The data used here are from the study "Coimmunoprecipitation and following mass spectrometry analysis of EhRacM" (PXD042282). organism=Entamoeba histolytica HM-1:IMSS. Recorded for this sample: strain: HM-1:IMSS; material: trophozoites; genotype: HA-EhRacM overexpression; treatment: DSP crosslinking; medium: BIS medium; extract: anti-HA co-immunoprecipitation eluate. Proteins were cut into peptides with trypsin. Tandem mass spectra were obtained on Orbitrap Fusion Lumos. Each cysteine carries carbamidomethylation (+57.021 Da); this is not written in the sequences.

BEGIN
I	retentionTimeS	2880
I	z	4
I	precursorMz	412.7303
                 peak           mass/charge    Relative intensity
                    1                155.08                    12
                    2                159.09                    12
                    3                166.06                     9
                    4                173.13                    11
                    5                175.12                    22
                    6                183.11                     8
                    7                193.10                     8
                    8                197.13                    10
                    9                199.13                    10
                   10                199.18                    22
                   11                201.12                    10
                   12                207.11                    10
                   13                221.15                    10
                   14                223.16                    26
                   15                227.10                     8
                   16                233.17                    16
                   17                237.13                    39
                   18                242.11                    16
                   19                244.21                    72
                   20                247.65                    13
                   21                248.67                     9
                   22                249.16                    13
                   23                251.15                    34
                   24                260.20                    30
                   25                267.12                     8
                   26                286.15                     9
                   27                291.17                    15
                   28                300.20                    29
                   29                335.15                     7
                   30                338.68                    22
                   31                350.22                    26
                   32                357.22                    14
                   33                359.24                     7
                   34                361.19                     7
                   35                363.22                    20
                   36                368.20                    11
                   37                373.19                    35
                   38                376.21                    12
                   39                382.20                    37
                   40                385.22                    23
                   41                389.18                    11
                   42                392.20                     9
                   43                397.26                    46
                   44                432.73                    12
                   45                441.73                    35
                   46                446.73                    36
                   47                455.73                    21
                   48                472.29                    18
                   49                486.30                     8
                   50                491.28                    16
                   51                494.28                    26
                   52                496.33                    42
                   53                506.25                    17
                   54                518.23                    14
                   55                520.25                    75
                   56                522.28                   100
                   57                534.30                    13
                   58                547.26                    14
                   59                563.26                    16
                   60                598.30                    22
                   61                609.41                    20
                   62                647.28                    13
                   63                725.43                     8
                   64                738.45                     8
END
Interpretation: REVHPGSFEIVHIK (99%)
PTMs: none
Molecular formula: C75H118N22O20
Calculated mass: 1646.8893 Da
Mass error: +1.7 ppm
Share of listed intensity explained: 58%
Bond coverage: 11 of 13
Neutral mass: 1646.892 Da
Order not fixed by the main ion series: R1-E2, I13-K14
Annotation: 155.08: int. PG, 199.13: y3^2+, 207.11: b5^3+, 223.16: int. HI-CO, 237.13: int. VH, 242.11: int. PGS, 248.67: y4^2+, 251.15: int. HI, 260.20: y2, 286.15: b2, 338.68: b6^2+, 350.22: int. IVH, 357.22: a3, 373.19: b7-H2O^2+, 376.21: y10^3+, 382.20: b7^2+, 385.22: b3, 389.18: int. PGSF, 397.26: y3, 446.73: b8-H2O^2+, 455.73: b8^2+, 494.28: a4, 496.33: y4, 518.23: int. PGSFE, 520.25: b9^2+, 522.28: b4, 609.41: y5, 738.45: y6